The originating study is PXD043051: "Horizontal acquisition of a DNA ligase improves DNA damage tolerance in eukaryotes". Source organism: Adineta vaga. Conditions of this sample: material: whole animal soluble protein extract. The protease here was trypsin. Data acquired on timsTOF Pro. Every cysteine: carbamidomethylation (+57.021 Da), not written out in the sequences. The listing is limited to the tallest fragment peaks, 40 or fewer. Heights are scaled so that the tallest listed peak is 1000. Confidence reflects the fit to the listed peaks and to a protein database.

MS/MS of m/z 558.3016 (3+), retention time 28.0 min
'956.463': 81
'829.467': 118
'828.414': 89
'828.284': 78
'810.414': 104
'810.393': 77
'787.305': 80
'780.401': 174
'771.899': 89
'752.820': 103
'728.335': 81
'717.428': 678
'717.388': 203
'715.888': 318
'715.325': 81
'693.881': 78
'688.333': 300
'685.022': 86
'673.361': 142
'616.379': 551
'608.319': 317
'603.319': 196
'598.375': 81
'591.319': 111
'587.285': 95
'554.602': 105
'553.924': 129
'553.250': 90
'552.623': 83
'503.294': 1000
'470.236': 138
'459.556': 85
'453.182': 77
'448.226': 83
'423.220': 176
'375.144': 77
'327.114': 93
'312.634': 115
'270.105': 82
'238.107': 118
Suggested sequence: IESKPDGTQTLTINR, 99%
Modifications: none | Elemental formula: C70H121N21O26 | Intensity explained: 52% | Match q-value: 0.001 | Neutral mass: 1671.883 Da | Residues the ladder does not order: S3-K4, P5-T8, T12-R15
Matched peaks: 503.29 -> y(4); 717.43 -> y(6); 616.38 -> y(5); 715.89 -> y(13)++; 608.32 -> y(11)++; 780.40 -> y(14)++; 828.41 -> b(8); 771.90 -> y(14)-NH3++; 552.62 -> prec-NH3+++; 598.38 -> y(5)-H2O; 956.46 -> b(9); 810.39 -> b(8)-H2O